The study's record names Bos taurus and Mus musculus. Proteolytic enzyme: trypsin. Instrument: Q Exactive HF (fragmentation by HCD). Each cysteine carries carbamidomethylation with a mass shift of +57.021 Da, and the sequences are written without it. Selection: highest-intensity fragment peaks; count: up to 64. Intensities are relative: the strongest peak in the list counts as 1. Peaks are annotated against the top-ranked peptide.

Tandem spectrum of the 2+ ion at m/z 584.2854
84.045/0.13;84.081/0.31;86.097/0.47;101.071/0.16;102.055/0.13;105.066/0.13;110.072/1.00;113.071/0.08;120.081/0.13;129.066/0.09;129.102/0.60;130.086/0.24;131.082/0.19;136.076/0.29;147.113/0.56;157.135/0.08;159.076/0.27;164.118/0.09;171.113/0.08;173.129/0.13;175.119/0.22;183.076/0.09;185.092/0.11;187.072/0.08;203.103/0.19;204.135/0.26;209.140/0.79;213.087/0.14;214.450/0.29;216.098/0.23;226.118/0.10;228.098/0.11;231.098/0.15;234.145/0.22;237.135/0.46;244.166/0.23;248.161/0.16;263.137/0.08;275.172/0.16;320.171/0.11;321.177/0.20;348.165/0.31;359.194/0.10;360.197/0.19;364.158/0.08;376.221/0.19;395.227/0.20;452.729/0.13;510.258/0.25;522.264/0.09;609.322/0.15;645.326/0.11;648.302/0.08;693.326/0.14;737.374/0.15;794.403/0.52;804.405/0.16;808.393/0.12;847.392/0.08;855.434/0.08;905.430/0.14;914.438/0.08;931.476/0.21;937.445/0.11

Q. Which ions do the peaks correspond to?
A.
ion	m/z
y1+ +K	147.113
y2+ +T	248.161
y3+ +F	395.227
y4+ +D	510.258
y5+ +V	609.322
y7+ +GA	737.374
y8+ +G	794.403
b2+ +AS	159.076
y1-H2O+	129.102
y1-NH3+	130.086
y9-NH3+	905.430
y9-H2O++	452.729
b3-H2O+	228.098
a2+	131.082
imm(Q-NH3)	84.045
imm(K-NH3)	84.081
imm(Q)	101.071
imm(F)	120.081

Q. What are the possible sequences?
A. ASSQGGAVDFTK
Posterior probability: 0.99
Not ruled out: none found
Probable second peptide in the scan: HVGDLGNVTAGK (2+), giving y2+ 204.135, b2+ 237.135, y3+ 275.172, y4+ 376.221, b5+ 522.264, b7+ 693.326, y10+ 931.476